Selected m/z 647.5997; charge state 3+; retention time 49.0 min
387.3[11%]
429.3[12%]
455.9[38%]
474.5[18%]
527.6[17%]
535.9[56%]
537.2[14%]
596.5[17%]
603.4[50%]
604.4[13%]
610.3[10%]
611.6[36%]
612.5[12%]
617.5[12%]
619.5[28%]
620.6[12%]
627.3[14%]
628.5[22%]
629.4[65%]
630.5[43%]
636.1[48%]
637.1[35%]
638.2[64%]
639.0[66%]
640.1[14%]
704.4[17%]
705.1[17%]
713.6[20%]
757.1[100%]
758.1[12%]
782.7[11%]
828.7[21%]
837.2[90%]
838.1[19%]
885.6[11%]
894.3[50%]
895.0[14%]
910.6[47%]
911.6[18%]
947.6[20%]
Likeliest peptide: GPNC[+57.0215]SEPEC[+57.0215]PGNC[+57.0215]H[+57.0215]LR (0.35)
Observed mass: 1939.777 Da
What each peak is:
| m/z | ion |
|---|---|
| 910.6 | y7+ |
| 455.9 | y7++ |
| 535.9 | y8++ |
| 713.6 | y11++ |
| 757.1 | y12++ |
| 837.2 | y13++ |
| 894.3 | y14++ |
| 596.5 | y14+++ |
| 429.3 | b4+ |
| 627.3 | b6-H2O+ |
| 911.6 | y7+ iso1 |

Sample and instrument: The sample was prepared from Homo sapiens. Enzyme: trypsin. Fragmentation: CID. Low-resolution MS/MS; allow 0.5 m/z on fragment masses.